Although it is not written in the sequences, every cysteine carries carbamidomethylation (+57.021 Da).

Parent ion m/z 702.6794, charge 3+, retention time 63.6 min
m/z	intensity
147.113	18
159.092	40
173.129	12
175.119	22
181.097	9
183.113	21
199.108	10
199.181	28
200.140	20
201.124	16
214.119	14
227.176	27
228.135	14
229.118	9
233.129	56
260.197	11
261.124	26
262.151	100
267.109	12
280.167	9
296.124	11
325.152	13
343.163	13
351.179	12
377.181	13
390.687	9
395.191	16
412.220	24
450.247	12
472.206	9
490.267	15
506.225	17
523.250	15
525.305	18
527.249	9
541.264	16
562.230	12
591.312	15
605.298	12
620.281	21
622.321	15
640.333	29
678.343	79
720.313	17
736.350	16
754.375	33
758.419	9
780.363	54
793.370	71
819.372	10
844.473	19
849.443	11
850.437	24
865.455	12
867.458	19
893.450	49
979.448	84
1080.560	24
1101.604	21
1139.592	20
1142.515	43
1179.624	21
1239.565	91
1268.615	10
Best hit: QVDPTVNLPYWDSTLDSR, very strong
Mods: none | Chemical formula: C93H140N24O32 | Calculated mass: 2105.0065 Da | Precursor mass error: +4.7 ppm | Explained intensity: 68% | Cleavages seen: 15 of 17 | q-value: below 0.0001 | Measured neutral mass: 2105.016 Da
Explained peaks:
- 175.119: y1
- 262.151: y2
- 377.181: y3
- 490.267: y4
- 591.312: y5
- 678.343: y6
- 793.370: y7
- 979.448: y8
- 1142.515: y9
- 1239.565: y10
- 620.281: y10²⁺
- 228.135: b2
- 343.163: b3
- 541.264: b5
- 640.333: b6
- 754.375: b7
- 867.458: b8
- 325.152: b3-H2O
- 523.250: b5-H2O
- 622.321: b6-H2O
- 849.443: b8-H2O
- 850.437: b8-NH3
- 200.140: a2
- 173.129: TV-CO internal
- 181.097: PT-H2O internal
- 183.113: TV-H2O internal
- 199.108: PT internal
- 201.124: TV internal
- 214.119: VN internal
- 229.118: LD internal
- 233.129: PY-CO internal
- 261.124: PY internal
- 412.220: PTVN internal
- 525.305: PTVNL internal
- 562.230: PYWD internal
- 159.092: imm W

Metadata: The digestion used trypsin. How were the ions fragmented? By HCD.